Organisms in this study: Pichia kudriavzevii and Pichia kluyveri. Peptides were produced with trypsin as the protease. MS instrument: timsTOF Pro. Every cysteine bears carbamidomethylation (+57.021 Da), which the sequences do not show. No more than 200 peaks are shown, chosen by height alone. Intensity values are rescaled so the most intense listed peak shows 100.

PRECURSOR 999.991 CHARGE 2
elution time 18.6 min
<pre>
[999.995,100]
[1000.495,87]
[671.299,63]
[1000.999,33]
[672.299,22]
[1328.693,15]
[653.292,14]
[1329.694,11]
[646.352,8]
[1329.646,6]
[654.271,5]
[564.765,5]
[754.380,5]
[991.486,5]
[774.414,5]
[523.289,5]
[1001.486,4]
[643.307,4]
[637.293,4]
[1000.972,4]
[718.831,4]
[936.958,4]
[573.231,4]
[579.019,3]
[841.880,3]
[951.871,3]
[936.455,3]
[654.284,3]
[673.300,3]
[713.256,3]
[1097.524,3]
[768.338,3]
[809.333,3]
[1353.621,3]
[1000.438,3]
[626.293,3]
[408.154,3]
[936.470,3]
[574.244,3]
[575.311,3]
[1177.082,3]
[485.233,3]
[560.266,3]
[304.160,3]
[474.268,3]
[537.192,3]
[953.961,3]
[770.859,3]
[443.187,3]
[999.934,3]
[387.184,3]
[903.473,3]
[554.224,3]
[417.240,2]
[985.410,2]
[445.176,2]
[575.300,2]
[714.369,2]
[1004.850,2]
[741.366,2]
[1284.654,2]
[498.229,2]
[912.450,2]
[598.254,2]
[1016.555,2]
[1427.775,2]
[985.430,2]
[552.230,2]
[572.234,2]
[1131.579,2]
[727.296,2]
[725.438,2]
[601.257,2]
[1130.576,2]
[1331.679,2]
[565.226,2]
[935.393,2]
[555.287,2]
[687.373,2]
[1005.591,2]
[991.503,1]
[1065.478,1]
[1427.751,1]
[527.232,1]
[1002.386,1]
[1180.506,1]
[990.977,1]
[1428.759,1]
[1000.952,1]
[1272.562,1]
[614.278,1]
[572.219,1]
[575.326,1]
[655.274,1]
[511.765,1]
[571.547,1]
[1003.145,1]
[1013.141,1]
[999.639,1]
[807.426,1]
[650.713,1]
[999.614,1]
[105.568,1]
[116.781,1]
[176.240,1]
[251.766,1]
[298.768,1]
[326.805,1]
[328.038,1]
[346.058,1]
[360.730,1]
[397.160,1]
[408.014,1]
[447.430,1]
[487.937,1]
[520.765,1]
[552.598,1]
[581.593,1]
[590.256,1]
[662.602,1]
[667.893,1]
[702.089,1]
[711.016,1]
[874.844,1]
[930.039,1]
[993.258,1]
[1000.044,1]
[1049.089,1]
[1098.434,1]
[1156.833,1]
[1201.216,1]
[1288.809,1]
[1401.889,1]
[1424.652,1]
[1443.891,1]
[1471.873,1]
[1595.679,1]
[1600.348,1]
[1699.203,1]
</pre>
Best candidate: GAQEGEVPTDLQQATGLER
Estimated confidence: firm
Explained intensity: 70%
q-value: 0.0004
Protein: Cytochrome c oxidase subunit 4, mitochondrial (DAPK24_018820, A0AAV5R2U1)
Species: Pichia kluyveri
Measured neutral mass: 1997.967 Da
Labelled peaks: y2 (304.160), y3 (417.240), b5 (443.187), y4 (474.268), DLQQ internal (485.233), b6-H2O (554.224), b6 (572.234), y5 (575.311), a7 (643.307), y6 (646.352), b7-H2O (653.292), b7-NH3 (654.271), b7-NH3 isotope (655.274), b7 (671.299), b7 isotope (672.299), b7 2nd isotope (673.300), y13++ (714.369), b8 (768.338), y7 (774.414), p-H2O++ (990.977), p-NH3++ (991.486), p++ (999.995), p++ isotope (1000.495), p++ 2nd isotope (1000.999), b11 (1097.524), y10 (1130.576), y10 isotope (1131.579), y12 (1328.693), y12 isotope (1329.694), b13 (1353.621), b14 (1424.652), y13 (1427.751), y13 isotope (1428.759)